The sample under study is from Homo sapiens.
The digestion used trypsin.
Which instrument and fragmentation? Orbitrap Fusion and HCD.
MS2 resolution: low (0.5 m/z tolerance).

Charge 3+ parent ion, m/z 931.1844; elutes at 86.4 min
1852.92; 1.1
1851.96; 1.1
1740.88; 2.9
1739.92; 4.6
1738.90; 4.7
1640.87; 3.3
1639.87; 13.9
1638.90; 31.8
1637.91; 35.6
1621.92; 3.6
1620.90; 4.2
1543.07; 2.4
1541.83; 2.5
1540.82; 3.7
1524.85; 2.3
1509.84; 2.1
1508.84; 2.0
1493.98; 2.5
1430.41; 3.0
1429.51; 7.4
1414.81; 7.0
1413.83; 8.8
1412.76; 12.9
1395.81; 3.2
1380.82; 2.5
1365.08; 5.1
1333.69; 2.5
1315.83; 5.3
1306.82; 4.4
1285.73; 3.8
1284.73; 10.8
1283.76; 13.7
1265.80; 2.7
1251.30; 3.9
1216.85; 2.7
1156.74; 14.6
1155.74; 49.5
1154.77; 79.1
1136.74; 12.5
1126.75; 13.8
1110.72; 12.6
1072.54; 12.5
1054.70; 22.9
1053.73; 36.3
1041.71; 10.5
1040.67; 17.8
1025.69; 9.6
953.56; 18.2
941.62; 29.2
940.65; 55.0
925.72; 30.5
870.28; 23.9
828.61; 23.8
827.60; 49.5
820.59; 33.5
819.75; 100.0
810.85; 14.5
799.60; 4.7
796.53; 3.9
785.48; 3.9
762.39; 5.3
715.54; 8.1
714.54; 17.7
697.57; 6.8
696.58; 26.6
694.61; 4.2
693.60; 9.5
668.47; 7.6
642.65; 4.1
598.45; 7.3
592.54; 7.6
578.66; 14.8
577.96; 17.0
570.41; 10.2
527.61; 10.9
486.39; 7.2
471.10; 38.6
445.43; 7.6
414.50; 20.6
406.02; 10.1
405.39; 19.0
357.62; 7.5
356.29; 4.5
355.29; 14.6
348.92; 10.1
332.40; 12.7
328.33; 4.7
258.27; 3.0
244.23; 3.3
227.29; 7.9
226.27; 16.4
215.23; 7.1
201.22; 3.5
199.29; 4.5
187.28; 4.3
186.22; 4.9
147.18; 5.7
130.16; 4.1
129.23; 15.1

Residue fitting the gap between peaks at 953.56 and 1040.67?
They sit 87.11 apart, and that matches serine (S) (residue mass 87.03).

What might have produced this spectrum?
RVTNVGSLLLTPQENESLFTFLGKK (confidence 0.99)

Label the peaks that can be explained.
y1: 147.18
y3: 332.40
y4: 445.43
y5: 592.54
y6: 693.60
y8: 953.56
y9: 1040.67
y11: 1283.76
y11 2+: 642.65
y12: 1412.76
y13: 1540.82
y14: 1637.91
y14 2+: 819.75
y15: 1738.90
y15 2+: 870.28
y16: 1851.96
b5: 570.41
b7: 714.54
b8: 827.60
b8 2+: 414.50
b9: 940.65
b9 2+: 471.10
b10: 1053.73
b10 2+: 527.61
b11: 1154.77
b11 2+: 577.96
b14: 1508.84
y2-NH3: 258.27
y11-H2O: 1265.80
y12-NH3: 1395.81
y14-NH3: 1620.90
b7-H2O 2+: 348.92
b11-H2O: 1136.74
a10: 1025.69
a11: 1126.75
y6 isotope: 694.61
b7 isotope: 715.54
b8 isotope: 828.61
b9 isotope: 941.62
y9 isotope: 1041.71
b10 isotope: 1054.70
b11 isotope: 1155.74
y11 isotope: 1284.73
y12 isotope: 1413.83
b14 isotope: 1509.84
y13 isotope: 1541.83
y14-NH3 isotope: 1621.92
y14 isotope: 1638.90
y15 isotope: 1739.92
y16 isotope: 1852.92

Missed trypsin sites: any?
n = 2; after R1 and K24.

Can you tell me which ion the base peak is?
At m/z 819.75 the ion is y14 2+, which denotes the last 14 residues (PQENESLFTFLGKK), charge 2+.

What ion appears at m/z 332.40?
m/z 332.40 is labelled y3, which refers to the last 3 residues (GKK), charge 1+.

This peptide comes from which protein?
Actin nucleation-promoting factor WASL (WASL, O00401), residues 13 to 37.